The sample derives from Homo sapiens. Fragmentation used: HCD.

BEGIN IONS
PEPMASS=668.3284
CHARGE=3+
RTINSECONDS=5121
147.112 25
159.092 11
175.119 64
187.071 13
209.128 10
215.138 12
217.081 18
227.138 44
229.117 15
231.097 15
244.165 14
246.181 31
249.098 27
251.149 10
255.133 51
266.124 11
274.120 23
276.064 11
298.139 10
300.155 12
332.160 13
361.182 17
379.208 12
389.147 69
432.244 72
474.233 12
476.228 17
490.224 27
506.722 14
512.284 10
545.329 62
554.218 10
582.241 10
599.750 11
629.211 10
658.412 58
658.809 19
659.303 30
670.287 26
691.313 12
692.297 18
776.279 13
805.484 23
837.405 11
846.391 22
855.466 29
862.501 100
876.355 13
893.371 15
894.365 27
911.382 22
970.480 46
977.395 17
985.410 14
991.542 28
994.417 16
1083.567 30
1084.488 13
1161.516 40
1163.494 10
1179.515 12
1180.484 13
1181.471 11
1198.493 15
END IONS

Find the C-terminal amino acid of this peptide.
Lysine, i.e. K.

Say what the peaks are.
147.11 y1
246.18 y2
432.24 y4
545.33 y5
658.41 y6
805.48 y7
862.50 y8
991.54 y9
266.12 b2
379.21 b3
911.38 b8
506.72 b9++
1198.49 b11
599.75 b11++
249.10 b2-NH3
476.23 b4-NH3
691.31 b6-H2O
692.30 b6-NH3
893.37 b8-H2O
894.37 b8-NH3
994.42 b9-H2O
1180.48 b11-H2O
1181.47 b11-NH3
187.07 int(EG)
217.08 int(TD)
229.12 int(EV)
231.10 int(TE)
251.15 int(HL)
300.16 int(LGE)

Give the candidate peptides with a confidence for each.
1. QHLNTDSDTEGFLLGEVK (prob. 99%)

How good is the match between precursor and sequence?
Theoretical m/z = 668.3287, thus error = -0.5 ppm.

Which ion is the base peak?
That peak, m/z 862.501, is y8: the last 8 residues (GFLLGEVK), charge 1+.

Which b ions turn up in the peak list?
b2, b3, b8, b9 and b11.

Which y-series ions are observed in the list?
y1, y2, y4, y5, y6, y7, y8 and y9.